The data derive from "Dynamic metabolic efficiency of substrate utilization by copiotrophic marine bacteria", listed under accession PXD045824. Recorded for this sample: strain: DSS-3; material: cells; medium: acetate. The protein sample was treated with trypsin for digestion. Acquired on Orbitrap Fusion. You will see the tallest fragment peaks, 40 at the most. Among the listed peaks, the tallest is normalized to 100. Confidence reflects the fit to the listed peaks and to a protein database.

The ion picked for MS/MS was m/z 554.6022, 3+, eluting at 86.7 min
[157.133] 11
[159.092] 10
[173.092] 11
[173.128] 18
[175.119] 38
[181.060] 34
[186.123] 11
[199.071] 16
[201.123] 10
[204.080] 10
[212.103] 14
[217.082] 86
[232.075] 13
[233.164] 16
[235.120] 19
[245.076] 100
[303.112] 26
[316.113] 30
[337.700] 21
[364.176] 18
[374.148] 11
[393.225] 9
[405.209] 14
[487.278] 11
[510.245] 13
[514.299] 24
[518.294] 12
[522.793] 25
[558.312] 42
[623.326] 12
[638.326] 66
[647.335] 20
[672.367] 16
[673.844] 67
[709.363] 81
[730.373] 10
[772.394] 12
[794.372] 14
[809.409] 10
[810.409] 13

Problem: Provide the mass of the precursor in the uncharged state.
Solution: 1660.785 Da, which is the difference m/z − 1.00728 multiplied by 3.

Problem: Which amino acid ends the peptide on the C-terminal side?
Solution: That is arginine (R).

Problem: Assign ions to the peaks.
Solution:
mz,ion
175.119,y1
204.080,AC(cam)-CO internal
217.082,a2
232.075,AC(cam) internal
245.076,b2
303.112,AAC(cam) internal
316.113,b3
337.700,y5(2+)
374.148,AAC(cam)A internal
487.278,y8(2+)
522.793,y9(2+)
558.312,y10(2+)
638.326,y11(2+)
673.844,y12(2+)
709.363,y13(2+)
772.394,y6-NH3

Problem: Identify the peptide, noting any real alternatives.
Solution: DEAAC(cam)AAALDELTRR
ID confidence: 99%
Looks chimeric with: HPFQLYSLGTPNGVK, charge 3, m/z 553.29; its peaks: b2 235.120, b4 510.245, y5 514.299, b5 623.326, y7 672.367